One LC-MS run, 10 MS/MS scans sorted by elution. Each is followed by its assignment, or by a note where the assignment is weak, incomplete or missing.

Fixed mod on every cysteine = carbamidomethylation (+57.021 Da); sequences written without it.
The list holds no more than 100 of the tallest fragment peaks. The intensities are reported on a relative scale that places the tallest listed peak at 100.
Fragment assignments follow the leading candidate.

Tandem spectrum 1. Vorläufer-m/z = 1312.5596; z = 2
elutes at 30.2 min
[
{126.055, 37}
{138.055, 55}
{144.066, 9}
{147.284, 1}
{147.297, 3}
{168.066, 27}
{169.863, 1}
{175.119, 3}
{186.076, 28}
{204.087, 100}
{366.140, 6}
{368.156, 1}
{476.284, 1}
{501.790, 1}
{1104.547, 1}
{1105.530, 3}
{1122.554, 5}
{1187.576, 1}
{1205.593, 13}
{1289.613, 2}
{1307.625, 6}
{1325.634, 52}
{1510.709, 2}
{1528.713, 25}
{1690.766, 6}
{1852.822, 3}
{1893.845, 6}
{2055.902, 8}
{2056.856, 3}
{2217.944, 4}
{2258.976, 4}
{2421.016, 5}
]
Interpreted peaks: none
Candidate peptides: unassigned

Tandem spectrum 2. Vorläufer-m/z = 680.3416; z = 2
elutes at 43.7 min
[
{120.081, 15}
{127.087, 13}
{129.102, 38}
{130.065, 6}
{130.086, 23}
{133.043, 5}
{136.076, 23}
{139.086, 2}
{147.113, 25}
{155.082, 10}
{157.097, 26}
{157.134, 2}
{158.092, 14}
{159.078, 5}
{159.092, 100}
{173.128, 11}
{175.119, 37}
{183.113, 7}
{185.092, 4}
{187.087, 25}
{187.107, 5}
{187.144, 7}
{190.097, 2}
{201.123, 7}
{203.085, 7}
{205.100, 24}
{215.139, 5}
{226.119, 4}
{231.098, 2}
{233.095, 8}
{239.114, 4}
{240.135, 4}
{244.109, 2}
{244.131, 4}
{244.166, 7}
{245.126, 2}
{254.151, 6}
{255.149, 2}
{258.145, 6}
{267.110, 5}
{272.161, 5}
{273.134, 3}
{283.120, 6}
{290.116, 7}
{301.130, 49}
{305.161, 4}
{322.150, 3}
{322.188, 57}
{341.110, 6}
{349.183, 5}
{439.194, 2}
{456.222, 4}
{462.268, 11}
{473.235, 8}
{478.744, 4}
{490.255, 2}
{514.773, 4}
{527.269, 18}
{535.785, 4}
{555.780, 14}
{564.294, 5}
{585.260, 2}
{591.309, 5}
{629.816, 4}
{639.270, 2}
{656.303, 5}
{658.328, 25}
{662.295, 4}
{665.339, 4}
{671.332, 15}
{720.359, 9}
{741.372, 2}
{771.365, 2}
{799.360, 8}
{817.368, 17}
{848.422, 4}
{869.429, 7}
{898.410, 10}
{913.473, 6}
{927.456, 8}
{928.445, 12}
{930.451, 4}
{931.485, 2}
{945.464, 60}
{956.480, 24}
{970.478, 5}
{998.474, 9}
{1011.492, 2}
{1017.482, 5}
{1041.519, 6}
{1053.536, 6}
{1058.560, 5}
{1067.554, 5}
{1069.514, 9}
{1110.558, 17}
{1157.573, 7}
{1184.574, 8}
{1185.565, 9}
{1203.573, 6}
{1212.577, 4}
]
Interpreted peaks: none
Candidate peptides: not identified

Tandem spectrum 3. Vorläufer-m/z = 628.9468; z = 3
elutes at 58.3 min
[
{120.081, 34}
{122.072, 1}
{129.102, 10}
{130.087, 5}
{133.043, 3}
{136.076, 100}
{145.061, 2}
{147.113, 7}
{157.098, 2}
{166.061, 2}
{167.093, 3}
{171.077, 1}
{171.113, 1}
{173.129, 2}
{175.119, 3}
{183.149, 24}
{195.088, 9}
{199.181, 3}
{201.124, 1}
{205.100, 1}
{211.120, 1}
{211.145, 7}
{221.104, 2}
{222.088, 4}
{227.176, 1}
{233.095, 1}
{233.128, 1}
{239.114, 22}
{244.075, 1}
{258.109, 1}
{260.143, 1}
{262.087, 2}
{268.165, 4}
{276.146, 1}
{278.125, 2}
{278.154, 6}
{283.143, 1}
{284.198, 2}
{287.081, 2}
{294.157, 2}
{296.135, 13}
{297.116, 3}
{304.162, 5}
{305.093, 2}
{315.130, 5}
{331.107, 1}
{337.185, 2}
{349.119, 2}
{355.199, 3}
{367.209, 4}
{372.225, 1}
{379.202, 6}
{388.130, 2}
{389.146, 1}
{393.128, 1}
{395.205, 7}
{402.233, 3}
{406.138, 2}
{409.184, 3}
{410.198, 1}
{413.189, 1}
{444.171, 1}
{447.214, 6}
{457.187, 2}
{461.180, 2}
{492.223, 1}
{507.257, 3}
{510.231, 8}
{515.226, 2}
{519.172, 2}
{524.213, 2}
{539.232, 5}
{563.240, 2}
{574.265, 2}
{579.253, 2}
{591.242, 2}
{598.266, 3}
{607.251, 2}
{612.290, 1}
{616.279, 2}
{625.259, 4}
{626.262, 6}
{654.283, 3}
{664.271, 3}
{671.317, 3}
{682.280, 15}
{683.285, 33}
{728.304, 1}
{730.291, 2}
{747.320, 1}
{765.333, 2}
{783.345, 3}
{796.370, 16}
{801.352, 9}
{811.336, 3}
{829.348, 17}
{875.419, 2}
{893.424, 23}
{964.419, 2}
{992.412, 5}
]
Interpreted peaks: none
Candidate peptides: no confident match

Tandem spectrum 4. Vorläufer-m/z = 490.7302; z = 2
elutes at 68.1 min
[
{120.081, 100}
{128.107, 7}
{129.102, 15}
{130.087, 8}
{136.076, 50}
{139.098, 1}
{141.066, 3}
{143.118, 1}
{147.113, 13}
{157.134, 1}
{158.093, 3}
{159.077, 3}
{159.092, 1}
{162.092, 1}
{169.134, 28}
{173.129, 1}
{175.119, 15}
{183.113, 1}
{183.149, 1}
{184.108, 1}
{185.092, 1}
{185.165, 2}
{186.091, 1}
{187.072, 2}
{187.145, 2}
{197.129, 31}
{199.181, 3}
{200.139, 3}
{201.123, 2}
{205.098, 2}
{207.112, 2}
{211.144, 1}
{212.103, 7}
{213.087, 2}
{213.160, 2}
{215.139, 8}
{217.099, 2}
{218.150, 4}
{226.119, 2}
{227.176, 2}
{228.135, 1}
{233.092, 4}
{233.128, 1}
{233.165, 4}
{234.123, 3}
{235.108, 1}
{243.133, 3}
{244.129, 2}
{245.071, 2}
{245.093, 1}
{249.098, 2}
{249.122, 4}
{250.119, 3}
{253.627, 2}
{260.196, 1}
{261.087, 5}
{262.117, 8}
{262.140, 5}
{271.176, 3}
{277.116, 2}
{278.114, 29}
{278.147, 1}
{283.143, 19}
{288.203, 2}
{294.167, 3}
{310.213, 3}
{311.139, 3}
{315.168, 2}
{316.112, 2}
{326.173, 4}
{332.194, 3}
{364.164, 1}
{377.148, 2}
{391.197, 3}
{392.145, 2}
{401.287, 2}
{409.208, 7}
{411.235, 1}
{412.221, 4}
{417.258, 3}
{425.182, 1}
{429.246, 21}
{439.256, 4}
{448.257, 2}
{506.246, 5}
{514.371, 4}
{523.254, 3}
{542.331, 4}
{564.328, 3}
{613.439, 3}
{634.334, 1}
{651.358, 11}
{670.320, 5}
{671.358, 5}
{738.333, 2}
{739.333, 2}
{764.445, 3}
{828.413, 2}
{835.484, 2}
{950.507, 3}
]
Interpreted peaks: y1 147.113, y2 262.140, y3 409.208, y4 523.254, y5 670.320, b2 311.139, y1-H2O 129.102, y1-NH3 130.087, y2-H2O 244.129, y3-H2O 391.197, a2 283.143, int(NFD) 377.148, int(YFN) 425.182, immonium F 120.081, immonium Y 136.076
Candidate peptides:
* FYFNFDK (80%)

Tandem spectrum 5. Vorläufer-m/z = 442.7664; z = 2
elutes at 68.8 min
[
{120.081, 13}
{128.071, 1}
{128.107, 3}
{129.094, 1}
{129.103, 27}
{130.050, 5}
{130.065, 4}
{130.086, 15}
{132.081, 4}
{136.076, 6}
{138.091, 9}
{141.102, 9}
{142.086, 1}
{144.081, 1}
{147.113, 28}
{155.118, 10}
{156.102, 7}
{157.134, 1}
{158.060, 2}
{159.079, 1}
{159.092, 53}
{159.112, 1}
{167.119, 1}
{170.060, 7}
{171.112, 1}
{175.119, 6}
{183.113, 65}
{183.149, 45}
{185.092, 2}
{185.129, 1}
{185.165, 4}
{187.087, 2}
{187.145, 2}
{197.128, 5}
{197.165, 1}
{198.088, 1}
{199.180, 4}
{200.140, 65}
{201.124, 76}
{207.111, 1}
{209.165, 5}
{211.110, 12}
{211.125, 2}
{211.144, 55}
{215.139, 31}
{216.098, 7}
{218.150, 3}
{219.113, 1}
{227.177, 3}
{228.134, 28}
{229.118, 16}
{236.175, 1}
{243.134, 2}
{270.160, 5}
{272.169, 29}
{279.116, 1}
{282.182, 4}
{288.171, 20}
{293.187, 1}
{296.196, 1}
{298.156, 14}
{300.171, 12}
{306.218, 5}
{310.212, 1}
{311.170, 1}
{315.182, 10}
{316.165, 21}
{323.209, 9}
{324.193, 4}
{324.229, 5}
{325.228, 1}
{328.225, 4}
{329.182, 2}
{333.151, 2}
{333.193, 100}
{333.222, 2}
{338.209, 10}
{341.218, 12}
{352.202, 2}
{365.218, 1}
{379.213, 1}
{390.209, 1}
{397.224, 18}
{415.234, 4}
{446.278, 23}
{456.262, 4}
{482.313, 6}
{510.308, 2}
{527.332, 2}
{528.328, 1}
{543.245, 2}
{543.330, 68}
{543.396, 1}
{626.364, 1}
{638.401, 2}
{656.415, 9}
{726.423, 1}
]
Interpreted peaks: y1 147.113, y2 333.193, y3 446.278, y4 543.330, y4 2+ 272.169, y5 656.415, b2 229.118, y1-H2O 129.103, y1-NH3 130.086, y2-H2O 315.182, y2-NH3 316.165, b2-H2O 211.110, b3-H2O 324.193, a2 201.124, int(LP-CO) 183.149, int(LP) 211.144, int(LW) 300.171, int(VLP) 310.212, int(LPL) 324.229, int(PLW) 397.224, int(LPLW) 510.308, immonium W 159.092
Candidate peptides:
* EVLPLWK (75%)

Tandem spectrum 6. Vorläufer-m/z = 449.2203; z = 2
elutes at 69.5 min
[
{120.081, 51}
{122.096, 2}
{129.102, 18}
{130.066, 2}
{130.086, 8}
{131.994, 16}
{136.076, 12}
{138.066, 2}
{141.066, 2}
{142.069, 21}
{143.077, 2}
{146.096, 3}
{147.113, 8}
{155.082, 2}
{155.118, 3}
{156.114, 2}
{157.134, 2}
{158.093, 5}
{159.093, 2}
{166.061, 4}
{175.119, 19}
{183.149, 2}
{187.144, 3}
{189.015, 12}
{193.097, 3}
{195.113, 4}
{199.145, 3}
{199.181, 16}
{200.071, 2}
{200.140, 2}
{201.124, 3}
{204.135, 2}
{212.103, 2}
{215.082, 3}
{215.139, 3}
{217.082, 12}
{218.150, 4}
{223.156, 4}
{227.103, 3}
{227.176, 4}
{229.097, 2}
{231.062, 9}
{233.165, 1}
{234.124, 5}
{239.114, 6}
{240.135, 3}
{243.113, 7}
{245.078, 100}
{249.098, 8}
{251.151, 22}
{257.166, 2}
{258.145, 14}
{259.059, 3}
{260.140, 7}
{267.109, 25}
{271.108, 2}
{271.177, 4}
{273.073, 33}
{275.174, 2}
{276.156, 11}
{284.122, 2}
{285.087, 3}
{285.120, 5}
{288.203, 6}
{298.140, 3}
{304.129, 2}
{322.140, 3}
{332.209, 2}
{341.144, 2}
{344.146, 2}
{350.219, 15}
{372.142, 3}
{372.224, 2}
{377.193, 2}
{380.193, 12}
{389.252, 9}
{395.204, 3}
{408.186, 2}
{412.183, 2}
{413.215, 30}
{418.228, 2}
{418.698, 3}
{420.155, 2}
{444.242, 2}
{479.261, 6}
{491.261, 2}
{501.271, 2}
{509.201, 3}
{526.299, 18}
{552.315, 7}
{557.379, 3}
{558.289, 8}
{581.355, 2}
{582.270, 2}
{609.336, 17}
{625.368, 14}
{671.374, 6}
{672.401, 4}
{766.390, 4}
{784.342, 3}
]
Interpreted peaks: none
Candidate peptides: not identified

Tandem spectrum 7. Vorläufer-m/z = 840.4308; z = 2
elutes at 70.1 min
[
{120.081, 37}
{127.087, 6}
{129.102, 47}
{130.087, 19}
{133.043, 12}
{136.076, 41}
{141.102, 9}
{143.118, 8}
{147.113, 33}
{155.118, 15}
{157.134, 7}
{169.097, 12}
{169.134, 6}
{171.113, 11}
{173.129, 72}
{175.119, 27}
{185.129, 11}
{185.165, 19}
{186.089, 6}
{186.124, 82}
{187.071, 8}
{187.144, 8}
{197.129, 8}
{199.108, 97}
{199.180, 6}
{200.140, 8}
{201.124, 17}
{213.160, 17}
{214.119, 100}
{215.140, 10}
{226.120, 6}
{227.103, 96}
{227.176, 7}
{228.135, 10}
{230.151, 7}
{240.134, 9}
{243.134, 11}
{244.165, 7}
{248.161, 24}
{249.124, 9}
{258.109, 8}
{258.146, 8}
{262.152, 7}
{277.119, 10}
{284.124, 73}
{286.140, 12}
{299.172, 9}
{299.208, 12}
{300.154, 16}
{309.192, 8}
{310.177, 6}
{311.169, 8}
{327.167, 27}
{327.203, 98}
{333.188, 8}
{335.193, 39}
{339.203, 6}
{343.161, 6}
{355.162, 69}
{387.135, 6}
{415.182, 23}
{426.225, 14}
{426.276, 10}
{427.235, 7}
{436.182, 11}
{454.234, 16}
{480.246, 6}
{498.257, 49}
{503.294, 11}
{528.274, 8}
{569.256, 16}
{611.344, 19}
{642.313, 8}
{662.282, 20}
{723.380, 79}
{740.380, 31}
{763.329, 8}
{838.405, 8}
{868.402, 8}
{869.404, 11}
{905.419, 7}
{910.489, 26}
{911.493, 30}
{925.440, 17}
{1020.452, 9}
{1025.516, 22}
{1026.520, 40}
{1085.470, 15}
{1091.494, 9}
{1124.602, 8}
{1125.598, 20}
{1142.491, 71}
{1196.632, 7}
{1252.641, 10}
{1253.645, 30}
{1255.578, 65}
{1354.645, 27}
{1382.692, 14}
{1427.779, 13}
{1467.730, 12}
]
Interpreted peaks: y1 175.119, y2 262.152, y3 333.188, y5 503.294, y7 723.380, b2 214.119, b3 327.203, b4 426.276, b3-H2O 309.192, b3-NH3 310.177, a2 186.124, a3 299.208, immonium C(cam) 133.043, immonium Y 136.076
Candidate peptides:
* NVLVLGCSNGYGLASR (85%)

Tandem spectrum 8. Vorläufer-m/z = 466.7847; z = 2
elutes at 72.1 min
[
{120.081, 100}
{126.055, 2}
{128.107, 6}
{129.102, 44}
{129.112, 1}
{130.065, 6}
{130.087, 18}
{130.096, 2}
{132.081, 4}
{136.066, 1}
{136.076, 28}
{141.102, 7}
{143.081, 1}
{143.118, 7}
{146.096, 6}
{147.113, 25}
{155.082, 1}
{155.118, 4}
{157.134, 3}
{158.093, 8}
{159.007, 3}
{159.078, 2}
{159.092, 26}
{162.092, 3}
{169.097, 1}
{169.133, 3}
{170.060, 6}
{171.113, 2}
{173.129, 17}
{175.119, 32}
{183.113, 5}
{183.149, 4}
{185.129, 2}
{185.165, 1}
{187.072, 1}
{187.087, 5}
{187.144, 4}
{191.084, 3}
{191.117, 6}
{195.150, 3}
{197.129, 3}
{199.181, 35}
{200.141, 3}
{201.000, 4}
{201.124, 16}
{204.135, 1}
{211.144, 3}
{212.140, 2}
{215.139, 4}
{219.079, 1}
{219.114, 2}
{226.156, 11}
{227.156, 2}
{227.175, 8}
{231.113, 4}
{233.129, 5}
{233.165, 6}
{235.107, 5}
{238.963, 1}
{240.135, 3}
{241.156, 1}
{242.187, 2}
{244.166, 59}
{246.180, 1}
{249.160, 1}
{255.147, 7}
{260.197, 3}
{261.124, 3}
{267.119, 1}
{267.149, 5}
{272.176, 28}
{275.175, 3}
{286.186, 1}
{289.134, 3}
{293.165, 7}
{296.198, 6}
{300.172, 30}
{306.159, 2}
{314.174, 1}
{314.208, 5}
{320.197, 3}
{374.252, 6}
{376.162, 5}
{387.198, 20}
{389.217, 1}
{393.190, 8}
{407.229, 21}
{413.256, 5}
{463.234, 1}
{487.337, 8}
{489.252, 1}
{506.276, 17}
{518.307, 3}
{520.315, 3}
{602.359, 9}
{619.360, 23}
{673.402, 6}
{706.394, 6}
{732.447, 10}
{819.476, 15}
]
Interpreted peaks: y1 175.119, y2 306.159, y3 393.190, y4 506.276, y5 619.360, y6 732.447, y7 819.476, b2 201.124, b3 314.208, y1-NH3 158.093, y2-NH3 289.134, y3-NH3 376.162, y4-NH3 489.252, b2-H2O 183.113, b3-H2O 296.198, a2 173.129, immonium R 129.112
Candidate peptides:
* LSILISMR (99%)

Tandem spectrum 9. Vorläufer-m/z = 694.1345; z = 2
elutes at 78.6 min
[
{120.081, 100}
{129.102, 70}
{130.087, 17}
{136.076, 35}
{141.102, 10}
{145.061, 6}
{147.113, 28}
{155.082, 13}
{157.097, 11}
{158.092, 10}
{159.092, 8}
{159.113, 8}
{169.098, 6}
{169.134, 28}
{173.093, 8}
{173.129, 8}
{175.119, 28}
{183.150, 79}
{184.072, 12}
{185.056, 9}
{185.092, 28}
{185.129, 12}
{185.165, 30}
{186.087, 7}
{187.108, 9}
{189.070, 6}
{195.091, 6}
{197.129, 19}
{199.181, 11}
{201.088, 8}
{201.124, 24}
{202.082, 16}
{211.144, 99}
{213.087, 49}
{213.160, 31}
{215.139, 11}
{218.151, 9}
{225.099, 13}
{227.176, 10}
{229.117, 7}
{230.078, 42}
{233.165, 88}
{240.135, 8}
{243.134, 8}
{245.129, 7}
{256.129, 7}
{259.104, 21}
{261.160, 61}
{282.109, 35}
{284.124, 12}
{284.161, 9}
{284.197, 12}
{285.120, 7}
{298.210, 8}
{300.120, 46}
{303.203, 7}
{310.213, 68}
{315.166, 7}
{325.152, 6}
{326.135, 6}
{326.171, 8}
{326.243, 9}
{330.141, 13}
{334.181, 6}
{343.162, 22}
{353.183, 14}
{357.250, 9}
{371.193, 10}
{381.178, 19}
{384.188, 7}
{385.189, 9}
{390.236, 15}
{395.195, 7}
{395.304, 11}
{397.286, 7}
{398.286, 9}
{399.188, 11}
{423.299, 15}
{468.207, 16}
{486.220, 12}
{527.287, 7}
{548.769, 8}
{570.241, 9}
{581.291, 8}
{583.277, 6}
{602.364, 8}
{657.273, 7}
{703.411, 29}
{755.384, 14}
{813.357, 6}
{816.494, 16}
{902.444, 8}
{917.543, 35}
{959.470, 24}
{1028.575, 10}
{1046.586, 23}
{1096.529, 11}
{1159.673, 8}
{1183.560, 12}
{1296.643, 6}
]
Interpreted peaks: none
Candidate peptides: unassigned

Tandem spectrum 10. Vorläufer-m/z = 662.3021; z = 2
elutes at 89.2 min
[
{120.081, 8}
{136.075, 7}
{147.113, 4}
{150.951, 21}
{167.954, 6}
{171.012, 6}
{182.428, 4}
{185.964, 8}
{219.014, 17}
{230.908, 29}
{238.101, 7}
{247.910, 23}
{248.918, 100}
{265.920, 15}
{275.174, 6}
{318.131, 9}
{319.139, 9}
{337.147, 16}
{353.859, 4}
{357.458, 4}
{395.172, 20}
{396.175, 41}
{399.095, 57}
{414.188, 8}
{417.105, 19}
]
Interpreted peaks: none
Candidate peptides: unknown

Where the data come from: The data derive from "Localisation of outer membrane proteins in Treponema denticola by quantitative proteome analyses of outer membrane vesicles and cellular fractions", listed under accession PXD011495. Taxonomy: Treponema denticola ATCC 35405. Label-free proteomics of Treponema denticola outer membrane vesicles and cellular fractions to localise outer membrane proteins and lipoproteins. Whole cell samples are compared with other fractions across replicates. Recorded for this sample: strain: ATCC 35405. Cleaved with trypsin. Mass spectrometer: Q Exactive. Fragmentation method: HCD.